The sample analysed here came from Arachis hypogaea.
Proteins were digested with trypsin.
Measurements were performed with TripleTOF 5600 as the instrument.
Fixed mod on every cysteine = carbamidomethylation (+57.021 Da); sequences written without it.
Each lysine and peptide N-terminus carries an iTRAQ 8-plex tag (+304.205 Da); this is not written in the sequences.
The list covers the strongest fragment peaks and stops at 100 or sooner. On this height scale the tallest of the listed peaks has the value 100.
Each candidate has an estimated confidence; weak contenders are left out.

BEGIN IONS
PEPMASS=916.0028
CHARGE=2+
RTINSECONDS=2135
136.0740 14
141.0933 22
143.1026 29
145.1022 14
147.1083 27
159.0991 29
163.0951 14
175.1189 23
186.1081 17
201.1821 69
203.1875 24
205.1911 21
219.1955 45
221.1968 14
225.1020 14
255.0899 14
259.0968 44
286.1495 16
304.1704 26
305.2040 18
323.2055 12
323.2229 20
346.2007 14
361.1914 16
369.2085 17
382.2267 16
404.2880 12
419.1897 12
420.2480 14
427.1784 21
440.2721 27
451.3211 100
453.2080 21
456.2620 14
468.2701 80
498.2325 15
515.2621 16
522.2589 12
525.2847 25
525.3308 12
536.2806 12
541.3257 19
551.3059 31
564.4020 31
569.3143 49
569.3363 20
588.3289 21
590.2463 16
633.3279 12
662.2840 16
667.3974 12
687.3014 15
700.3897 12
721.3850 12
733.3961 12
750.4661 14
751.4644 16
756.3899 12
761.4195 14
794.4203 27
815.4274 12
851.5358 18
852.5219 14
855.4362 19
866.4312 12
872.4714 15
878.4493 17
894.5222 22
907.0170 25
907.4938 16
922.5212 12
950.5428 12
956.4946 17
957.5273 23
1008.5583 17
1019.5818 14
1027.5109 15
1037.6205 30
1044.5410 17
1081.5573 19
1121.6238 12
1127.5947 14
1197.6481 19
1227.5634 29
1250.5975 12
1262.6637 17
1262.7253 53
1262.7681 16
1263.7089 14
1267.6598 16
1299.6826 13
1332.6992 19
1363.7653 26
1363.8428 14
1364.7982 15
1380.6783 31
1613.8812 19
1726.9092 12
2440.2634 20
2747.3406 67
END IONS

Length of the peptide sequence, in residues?
9 residues in total.

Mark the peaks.
136.07 [imm. Y], 440.27 [a1+], 451.32 [y1+], 468.27 [b1+], 541.33 [a2+], 551.31 [b2-H2O+], 564.40 [y2+], 569.31 [b2+], 750.47 [y3+], 794.42 [b4+], 851.54 [y4+], 907.02 [prec-H2O++], 907.49 [prec-NH3++], 1019.58 [y5-H2O+], 1037.62 [y5+], 1081.56 [b6+], 1250.60 [b7-NH3+], 1262.73 [y7+], 1263.71 [y7+ iso1], 1267.66 [b7+], 1363.77 [y8+], 1380.68 [b8+]

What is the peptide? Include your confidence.
YTPQWTWLK
Probability correct: 99%
Other possibilities: none

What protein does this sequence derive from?
Purple acid phosphatase (Ahy_A01g001269, A0A445EMV2), residues 308 to 316 (not unique: other genes encoding it, 1).

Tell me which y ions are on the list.
y1, y2, y3, y4, y5, y7 and y8.

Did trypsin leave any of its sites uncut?
Missed cleavages: none.

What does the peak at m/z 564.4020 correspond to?
Assignment for m/z 564.4020: y2+, i.e. the last 2 residues (LK), charge 1+.